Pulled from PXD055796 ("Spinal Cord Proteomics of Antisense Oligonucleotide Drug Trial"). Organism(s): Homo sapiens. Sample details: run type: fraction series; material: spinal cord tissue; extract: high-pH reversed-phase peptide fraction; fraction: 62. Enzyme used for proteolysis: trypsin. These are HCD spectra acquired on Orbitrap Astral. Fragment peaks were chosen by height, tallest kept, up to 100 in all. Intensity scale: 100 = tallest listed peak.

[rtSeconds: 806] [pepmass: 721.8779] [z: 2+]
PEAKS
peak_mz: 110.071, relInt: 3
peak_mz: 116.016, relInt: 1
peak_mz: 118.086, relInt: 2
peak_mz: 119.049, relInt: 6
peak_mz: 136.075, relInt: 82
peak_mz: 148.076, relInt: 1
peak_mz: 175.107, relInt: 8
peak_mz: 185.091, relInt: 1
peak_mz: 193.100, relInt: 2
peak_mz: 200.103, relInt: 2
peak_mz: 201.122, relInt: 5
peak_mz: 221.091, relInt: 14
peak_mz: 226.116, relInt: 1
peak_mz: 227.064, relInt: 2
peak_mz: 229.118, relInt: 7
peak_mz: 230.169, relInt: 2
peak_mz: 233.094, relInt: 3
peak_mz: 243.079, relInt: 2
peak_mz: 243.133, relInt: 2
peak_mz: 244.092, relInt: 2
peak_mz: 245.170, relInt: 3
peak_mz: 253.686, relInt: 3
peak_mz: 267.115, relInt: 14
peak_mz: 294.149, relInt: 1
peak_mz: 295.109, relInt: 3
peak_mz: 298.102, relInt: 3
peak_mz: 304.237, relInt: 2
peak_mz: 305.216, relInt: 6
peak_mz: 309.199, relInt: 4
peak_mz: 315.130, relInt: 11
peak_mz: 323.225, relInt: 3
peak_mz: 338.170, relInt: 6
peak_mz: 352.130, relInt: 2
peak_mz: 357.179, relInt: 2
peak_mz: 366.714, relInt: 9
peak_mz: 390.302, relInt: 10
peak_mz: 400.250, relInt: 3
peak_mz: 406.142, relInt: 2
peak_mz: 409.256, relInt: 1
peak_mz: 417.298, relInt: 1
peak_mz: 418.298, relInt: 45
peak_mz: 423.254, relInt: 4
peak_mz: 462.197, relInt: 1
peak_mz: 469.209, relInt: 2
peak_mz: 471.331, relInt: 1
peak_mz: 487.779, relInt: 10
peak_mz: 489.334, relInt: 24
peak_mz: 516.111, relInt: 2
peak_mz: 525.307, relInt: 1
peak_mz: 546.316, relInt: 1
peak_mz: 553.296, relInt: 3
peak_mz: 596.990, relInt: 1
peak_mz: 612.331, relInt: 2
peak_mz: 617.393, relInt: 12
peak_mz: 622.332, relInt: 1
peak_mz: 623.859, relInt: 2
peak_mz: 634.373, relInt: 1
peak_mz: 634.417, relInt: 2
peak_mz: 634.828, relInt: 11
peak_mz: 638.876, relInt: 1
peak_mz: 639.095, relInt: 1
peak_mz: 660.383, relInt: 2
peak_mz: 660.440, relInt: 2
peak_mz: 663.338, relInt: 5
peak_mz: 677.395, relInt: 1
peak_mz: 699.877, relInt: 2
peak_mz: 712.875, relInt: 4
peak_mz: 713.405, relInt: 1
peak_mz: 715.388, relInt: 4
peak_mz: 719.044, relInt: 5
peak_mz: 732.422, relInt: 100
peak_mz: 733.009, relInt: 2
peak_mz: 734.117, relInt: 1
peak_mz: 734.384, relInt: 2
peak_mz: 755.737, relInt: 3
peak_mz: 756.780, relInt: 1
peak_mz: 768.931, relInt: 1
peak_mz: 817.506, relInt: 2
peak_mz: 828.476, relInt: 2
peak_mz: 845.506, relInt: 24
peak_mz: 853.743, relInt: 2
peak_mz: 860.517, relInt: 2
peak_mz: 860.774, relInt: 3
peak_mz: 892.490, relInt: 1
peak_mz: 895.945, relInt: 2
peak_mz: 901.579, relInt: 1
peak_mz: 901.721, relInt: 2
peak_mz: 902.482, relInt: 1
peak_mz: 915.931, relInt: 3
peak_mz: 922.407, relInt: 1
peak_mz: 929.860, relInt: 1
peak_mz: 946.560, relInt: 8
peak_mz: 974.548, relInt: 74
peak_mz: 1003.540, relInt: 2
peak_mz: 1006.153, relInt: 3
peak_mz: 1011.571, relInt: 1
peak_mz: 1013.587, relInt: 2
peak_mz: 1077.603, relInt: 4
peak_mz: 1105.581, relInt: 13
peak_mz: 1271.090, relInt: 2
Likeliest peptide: (tmtpro)-IAQDLEMYGV
Conf.: 99%
Alternatives: none close
Modifications: a TMTpro tag on the N-terminus
Formula: C58[13C]7H104N12[15N]2O20S
Calculated monoisotopic mass: 1441.7448 Da
Cleavages seen: 9 of 9
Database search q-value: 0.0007
Neutral mass: 1441.741 Da
Peptide ends: one end was not made by the enzyme
Matched peaks: y(1) = 118.086, imm Y = 136.075, y(2) = 175.107, internal-AQ = 200.103, internal-DL-CO = 201.122, internal-YG = 221.091, internal-DL = 229.118, internal-LE = 243.133, internal-QD = 244.092, internal-MY-CO = 267.115, internal-MY = 295.109, whole tag = 305.216, internal-AQD = 315.130, y(3) = 338.170, internal-MYG = 352.130, internal-QDL = 357.179, a(1) = 390.302, b(1) = 418.298, y(4) = 469.209, b(2)-H2O = 471.331, b(2) = 489.334, b(3) = 617.393, precursor-H2O++ = 712.875, b(4)-NH3 = 715.388, b(4) = 732.422, a(5) = 817.506, b(5)-NH3 = 828.476, b(5) = 845.506, b(6) = 974.548, b(7) = 1105.581